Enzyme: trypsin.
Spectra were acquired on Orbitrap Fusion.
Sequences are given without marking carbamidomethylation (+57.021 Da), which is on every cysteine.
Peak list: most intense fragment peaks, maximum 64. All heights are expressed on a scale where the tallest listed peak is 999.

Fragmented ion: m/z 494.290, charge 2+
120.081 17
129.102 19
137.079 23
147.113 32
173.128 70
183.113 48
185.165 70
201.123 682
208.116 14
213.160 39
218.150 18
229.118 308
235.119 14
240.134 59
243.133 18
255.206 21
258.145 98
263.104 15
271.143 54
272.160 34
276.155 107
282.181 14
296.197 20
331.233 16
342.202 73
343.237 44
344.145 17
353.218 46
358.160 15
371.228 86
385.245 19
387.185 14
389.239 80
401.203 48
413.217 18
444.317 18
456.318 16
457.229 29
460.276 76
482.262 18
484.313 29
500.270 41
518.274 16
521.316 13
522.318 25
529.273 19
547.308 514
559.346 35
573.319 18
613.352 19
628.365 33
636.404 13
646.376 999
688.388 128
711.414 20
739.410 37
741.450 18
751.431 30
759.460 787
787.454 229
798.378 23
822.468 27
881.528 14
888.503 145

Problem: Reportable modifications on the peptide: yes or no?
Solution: No modifications to list.

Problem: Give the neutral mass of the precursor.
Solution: 986.565 Da, which is the difference m/z − 1.00728 multiplied by 2.

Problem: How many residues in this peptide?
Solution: Length: 9 residues.

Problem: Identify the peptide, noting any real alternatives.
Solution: VTVEDLIAK, probability 0.99

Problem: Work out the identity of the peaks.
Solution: 129.10 y_1-H2O+, 147.11 y_1+, 173.13 a_2+, 183.11 b_2-H2O+, 201.12 b_2+, 218.15 y_2+, 282.18 b_3-H2O+, 331.23 y_3+, 342.20 int DLI, 344.15 int VED, 358.16 int EDL, 444.32 y_4+, 457.23 int VEDL, 559.35 y_5+, 688.39 y_6+, 787.45 y_7+, 888.50 y_8+

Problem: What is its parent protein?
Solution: Large ribosomal subunit protein uL15 (rplO, A0A0V8RY60), residues 100 to 108.

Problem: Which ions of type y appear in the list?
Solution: y1, y2, y3, y4, y5, y6, y7 and y8.

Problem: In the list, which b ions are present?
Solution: b2.